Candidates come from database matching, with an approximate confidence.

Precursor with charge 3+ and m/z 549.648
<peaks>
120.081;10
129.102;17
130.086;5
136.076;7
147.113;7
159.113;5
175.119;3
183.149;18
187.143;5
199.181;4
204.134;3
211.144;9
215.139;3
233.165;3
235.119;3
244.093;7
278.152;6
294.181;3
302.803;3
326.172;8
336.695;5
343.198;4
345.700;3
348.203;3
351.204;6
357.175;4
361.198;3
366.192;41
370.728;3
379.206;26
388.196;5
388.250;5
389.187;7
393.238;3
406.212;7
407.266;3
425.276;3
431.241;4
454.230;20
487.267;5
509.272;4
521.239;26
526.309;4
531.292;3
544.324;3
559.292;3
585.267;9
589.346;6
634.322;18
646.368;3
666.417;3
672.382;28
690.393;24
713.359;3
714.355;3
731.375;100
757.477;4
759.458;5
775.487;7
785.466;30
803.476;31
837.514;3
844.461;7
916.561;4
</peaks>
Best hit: LQHPLTILPIDQMK - 99%
Molecular formula: C75H127N19O20S
Calculated monoisotopic mass: 1645.9225 Da
Intensity explained: 83%
Cleavages seen: 10 of 13
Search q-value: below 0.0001
Protein: Protein sprouty homolog 4 (Spry4, Q9WTP2)
Location: 32-45
Assigned peaks:
* 129.10 = y1-H2O
* 130.09 = y1-NH3
* 147.11 = y1
* 183.15 = PL-CO internal
* 187.14 = LT-CO internal
* 211.14 = PL internal
* 215.14 = LT internal
* 235.12 = HP internal
* 244.09 = DQ internal
* 278.15 = y2
* 326.17 = PID internal
* 336.70 = b6-H2O^2
* 345.70 = b6^2
* 348.20 = HPL internal
* 357.18 = IDQ internal
* 361.20 = b3-H2O
* 366.19 = y6^2
* 379.21 = b3
* 389.19 = y3-NH3
* 393.24 = b7-H2O^2
* 406.21 = y3
* 425.28 = PLTI internal
* 454.23 = PIDQ internal
* 521.24 = y4
* 585.27 = PIDQM internal
* 589.35 = b5
* 634.32 = y5
* 672.38 = b6-H2O
* 690.39 = b6
* 713.36 = y6-H2O
* 714.36 = y6-NH3
* 731.38 = y6
* 775.49 = a7
* 785.47 = b7-H2O
* 803.48 = b7
* 844.46 = y7
* 916.56 = b8

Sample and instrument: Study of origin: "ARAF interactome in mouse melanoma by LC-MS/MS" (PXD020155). The sample is from Mus musculus. Conditions of this sample: strain: NRAS-mutated mouse melanoma cells; material: cultured melanoma cells; medium: HAM F-12 with 10% fetal bovine serum; extract: anti-ARAF immunoprecipitation, on-bead tryptic digest. Cleaved with trypsin. Note that the data were acquired on Q Exactive HF-X with HCD fragmentation.